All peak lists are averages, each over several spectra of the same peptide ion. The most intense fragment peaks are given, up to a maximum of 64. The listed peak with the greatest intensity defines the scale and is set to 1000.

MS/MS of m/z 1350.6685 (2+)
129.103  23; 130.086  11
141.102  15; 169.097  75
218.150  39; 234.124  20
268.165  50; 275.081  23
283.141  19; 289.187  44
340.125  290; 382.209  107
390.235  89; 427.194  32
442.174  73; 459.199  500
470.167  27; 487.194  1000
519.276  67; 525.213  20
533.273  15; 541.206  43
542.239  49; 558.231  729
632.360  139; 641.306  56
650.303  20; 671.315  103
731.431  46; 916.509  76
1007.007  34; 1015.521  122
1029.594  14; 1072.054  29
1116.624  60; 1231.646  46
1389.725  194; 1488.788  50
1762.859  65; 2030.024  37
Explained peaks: y1-H2O (129.103), y1-NH3 (130.086), int PA-CO (141.102), int PA (169.097), y2 (218.150), int PAV (268.165), int NC[Carbamidomethyl] (275.081), y3 (289.187), b3 (340.125), int PAVN (382.209), y4 (390.235), a4 (459.199), b4-NH3 (470.167), b4 (487.194), y5 (519.276), b5-NH3 (541.206), int PAVNC[Carbamidomethyl] (542.239), b5 (558.231), y6 (632.360), int PAVNC[Carbamidomethyl]V (641.306), b6 (671.315), y7 (731.431), y9 (916.509), y20-NH3^2 (1007.007), y20^2 (1015.521), y10 (1029.594), y21^2 (1072.054), y11 (1116.624), y12 (1231.646), y14 (1389.725), y15 (1488.788), y17 (1762.859), y20 (2030.024)
Putative peptide: E[Glu->pyro-Glu]NNFALPAVNC[Carbamidomethyl]VGTDSINAVLETAAK (prob. 0.99)
PTMs: cyclisation to pyroglutamate on E1 and carbamidomethylation on C11 | Share of listed intensity explained: 96% | Source protein: Fructose-bisphosphate aldolase class 2 (fbaA, P0AB71) | Residues: 27-52 | Species: Escherichia coli

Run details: The sample was prepared from Escherichia coli. Method used for fragmentation: HCD.